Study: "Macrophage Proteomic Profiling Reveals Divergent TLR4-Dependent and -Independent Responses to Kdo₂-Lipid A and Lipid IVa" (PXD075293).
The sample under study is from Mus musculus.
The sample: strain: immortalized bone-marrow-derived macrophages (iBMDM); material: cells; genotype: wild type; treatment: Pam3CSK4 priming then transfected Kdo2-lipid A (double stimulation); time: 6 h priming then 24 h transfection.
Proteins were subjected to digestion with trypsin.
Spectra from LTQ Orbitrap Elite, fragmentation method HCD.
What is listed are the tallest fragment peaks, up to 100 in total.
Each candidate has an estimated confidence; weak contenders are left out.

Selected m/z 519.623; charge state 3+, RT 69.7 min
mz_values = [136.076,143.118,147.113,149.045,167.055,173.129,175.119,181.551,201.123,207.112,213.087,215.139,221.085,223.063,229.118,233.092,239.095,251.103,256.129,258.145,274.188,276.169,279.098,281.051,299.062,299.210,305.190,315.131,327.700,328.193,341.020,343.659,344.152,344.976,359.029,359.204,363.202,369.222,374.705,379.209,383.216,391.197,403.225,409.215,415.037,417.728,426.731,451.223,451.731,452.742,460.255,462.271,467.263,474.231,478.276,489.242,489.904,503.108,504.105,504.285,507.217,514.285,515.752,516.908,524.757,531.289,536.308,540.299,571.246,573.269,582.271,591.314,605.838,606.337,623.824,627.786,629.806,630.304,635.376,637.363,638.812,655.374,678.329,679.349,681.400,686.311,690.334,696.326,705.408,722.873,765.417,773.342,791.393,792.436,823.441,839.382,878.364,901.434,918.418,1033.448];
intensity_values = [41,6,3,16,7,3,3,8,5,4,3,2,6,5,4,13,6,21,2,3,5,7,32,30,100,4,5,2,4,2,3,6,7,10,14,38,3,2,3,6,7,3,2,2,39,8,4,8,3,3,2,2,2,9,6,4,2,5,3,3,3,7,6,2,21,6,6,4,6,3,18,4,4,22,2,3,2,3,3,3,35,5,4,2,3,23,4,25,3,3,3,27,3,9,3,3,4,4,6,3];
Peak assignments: {"y1": 175.119, "y3": 379.209, "y4": 478.276, "y5": 606.337, "y6": 705.408, "y7": 792.436, "b6": 637.363, "b7": 765.417, "b7++": 383.216, "b8++": 426.731, "b10++": 540.299, "b4-H2O": 409.215, "b7-NH3++": 374.705, "b8-H2O++": 417.728, "b9-H2O++": 467.263, "b10-H2O++": 531.289}
Possible sequences:
* (+57.02)-PSKGPLQSVQVFGR | outside chance
* PSK(+57.02)GPLQSVQVFGR | outside chance
Observed mass: 1555.847 Da